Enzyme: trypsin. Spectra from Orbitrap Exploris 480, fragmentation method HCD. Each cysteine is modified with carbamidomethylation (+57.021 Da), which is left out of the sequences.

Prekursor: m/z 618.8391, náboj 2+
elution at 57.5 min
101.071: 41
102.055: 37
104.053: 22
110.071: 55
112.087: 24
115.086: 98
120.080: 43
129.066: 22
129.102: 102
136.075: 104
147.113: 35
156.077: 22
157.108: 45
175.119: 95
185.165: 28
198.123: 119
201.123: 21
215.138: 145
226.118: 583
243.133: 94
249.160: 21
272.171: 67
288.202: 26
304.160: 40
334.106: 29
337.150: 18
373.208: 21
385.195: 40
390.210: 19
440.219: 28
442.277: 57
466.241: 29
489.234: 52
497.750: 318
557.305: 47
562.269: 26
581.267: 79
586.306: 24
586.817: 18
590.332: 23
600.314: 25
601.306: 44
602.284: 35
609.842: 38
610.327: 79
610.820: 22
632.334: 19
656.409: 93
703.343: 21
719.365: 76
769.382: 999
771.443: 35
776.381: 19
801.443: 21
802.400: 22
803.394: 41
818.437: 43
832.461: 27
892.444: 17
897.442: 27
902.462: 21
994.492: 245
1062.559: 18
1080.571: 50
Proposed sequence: RPPDDIPTIGR
Confidence in the match: 90%
Alternative assignments: none in contention
Chemical formula: C53H89N17O17
Monoisotopic mass: 1235.6622 Da
Intensity explained: 12%
Backbone bonds with an ion: 5 of 10
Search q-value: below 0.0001
Protein: Glyoxylase (RL1306, Q1MJQ7)
Taxon: Rhizobium johnstonii
Precursor neutral mass: 1235.664 Da
Residues the ladder does not order: P2-D4, I6-T8, I9-G10
Matched peaks:
112.087: imm(R-17)
157.108: y1-18
175.119: y1
466.241: b4
581.267: b5
610.327: prec-17^2
656.409: y6
771.443: y7
892.444: b8
1062.559: b10
1080.571: y10
Probable co-eluting peptide: LEPQPDDAVPR [z=2] - b2 243.133, y2 272.171, y4 442.277, y5 557.305, y7 769.382, y8 897.442, y9 994.492